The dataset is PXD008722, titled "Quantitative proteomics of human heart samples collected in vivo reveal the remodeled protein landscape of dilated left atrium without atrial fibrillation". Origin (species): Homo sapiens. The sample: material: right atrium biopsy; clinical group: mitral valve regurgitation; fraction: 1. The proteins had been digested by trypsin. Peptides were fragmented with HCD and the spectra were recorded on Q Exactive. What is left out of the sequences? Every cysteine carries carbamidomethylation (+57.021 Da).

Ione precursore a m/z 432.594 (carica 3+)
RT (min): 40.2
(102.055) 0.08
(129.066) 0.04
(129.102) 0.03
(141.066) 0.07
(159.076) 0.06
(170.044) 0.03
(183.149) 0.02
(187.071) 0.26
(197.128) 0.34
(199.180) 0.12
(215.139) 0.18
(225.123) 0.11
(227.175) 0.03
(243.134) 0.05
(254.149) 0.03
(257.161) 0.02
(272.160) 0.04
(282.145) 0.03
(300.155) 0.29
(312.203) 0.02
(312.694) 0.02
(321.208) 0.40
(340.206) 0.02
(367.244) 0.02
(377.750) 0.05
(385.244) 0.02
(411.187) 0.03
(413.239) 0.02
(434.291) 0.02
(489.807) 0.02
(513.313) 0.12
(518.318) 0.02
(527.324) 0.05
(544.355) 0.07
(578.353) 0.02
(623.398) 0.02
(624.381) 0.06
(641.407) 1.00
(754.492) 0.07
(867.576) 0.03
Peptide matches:
#1 ELGELIPLRQK, 0.99
Modifications: none
Formula: C58H102N16O17
Monoisotopic mass: 1294.7609 Da
Cleavages seen: 6 of 10
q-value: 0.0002
Stretches of unproven order: E1-L2, L8-K11
Peak labels: a(1) = 102.055; y(1)-H2O = 129.102; internal GE-CO = 159.076; internal GE = 187.071; internal LI-CO = 199.180; a(2) = 215.139; b(2)-H2O = 225.123; internal LI = 227.175; b(2) = 243.134; y(2)-H2O = 257.161; a(3) = 272.160; b(3)-H2O = 282.145; b(3) = 300.155; y(5)-NH3^2 = 312.694; y(5)^2 = 321.208; internal PLR = 367.244; y(6)^2 = 377.750; b(4)-H2O = 411.187; internal LGEL = 413.239; y(7)^2 = 434.291; y(8)-H2O^2 = 489.807; y(9)-H2O^2 = 518.318; y(9)^2 = 527.324; y(4) = 544.355; y(5)-NH3 = 624.381; y(5) = 641.407; y(6) = 754.492; y(7) = 867.576